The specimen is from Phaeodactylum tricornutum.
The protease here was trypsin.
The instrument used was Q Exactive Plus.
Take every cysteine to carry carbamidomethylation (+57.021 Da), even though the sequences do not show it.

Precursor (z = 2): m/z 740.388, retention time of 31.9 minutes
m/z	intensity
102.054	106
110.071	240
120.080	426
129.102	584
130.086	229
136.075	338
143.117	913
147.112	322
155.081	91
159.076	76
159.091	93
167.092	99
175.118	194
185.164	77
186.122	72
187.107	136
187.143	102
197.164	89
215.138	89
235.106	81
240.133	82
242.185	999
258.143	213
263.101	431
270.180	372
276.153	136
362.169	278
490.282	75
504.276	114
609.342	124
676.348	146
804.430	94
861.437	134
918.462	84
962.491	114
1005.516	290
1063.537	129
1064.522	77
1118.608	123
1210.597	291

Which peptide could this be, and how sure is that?
1. FDVLSNKGETIEK | firm

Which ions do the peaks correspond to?
129.102 = y1-H2O | 263.101 = b2 | 120.080 = immonium F | 147.112 = y1 | 1005.516 = y9 | 362.169 = b3 | 130.086 = y1-NH3 | 258.143 = y2-H2O | 676.348 = y6 | 276.153 = y2 | 861.437 = b8 | 609.342 = y11++ | 1118.608 = y10 | 102.054 = immonium E | 804.430 = b7 | 235.106 = a2 | 490.282 = y4

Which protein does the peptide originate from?
Limiting CO2-inducible protein B/C beta carbonyic anhydrase domain-containing protein (pt32401, A0A173M023), residues 281 to 293; number of other genes with the same peptide: 1.

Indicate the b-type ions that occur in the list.
b2, b3, b7 and b8.

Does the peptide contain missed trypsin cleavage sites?
n = 1; after K7.